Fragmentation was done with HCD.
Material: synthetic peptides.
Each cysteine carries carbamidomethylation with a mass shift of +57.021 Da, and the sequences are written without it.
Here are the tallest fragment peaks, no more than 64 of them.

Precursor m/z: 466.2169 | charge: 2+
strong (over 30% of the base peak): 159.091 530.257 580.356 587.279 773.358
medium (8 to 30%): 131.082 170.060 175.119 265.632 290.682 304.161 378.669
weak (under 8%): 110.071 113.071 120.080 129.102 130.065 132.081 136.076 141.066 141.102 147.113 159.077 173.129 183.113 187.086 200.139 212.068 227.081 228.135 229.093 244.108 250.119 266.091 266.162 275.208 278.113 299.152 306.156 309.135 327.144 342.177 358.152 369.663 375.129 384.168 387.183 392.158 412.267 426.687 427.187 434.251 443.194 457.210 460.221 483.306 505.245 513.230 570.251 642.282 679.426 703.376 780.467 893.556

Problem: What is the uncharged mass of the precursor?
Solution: A neutral mass of 930.419 Da follows from (m/z − 1.00728) × 2.

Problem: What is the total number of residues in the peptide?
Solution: 8 residues in total.

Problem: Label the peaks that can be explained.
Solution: 175.119 y1 +R, 304.161 y2 +E, 530.257 y4 +PE, 265.632 y4²⁺, 587.279 y5 +G, 773.358 y6 +W, 387.183 y6²⁺, 159.077 b2 +GT, 513.230 y4-NH3, 570.251 y5-NH3, 378.669 y6-NH3²⁺, 141.066 b2-H2O, 327.144 b3-H2O, 384.168 b4-H2O, 131.082 a2, 457.210 p-H2O²⁺, 244.108 internal WG, 159.091 W immonium

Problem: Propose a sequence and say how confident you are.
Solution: GTWGPEER
Confidence: very strong

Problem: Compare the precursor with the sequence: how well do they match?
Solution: Calculation gives m/z 466.2170, hence an error of -0.3 ppm.